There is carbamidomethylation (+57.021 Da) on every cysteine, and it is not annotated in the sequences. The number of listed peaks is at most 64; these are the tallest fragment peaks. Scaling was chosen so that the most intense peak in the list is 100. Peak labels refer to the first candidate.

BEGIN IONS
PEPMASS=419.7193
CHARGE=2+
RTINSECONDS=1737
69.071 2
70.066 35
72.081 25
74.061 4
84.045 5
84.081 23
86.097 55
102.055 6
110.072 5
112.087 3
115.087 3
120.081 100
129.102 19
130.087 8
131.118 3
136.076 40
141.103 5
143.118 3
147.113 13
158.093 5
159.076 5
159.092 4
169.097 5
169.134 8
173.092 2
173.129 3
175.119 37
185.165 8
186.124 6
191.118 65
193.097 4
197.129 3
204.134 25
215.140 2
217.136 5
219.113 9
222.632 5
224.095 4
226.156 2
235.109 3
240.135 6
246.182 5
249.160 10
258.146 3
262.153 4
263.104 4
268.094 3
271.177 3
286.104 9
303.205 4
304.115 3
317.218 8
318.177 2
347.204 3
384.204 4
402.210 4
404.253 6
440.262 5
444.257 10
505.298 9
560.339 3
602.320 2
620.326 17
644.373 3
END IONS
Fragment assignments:
* 74.061 = imm T
* 84.081 = imm K-17
* 86.097 = imm L/I
* 120.081 = imm F
* 129.102 = y1-18
* 130.087 = y1-17
* 147.113 = y1
* 186.124 = y2-18
* 191.118 = a2
* 204.134 = y2
* 219.113 = b2
* 235.109 = int FD-28
* 240.135 = int SLG-18
* 258.146 = int SLG
* 263.104 = int FD
* 286.104 = int DTS-18
* 304.115 = int DTS
* 317.218 = y3
* 384.204 = y7^2
* 404.253 = y4
* 505.298 = y5
* 602.320 = y6-18
* 620.326 = y6
Proposed peptides: {"AFDTSLGK": "99%"}
Modified residues: none
Chemical formula: C37H59N9O13
Calculated mass: 837.4232 Da
Explained intensity: 57%
Bond coverage: 7 of 7
Measured neutral mass: 837.424 Da
Order taken from the database: none

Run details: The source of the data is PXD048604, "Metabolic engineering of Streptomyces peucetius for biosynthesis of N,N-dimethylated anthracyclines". Sample organism: Streptomyces peucetius subsp. caesius. Biomass lysed in SDS buffer, chloroform-methanol precipitation, RapiGest, DTT/iodoacetamide, trypsin digestion, StageTip C18 desalting; nanoLC (HSS T3 C18) on Q Exactive HF, positive DDA, MaxQuant LFQ. Cleaved with trypsin. Data were collected with HCD fragmentation on Q Exactive HF.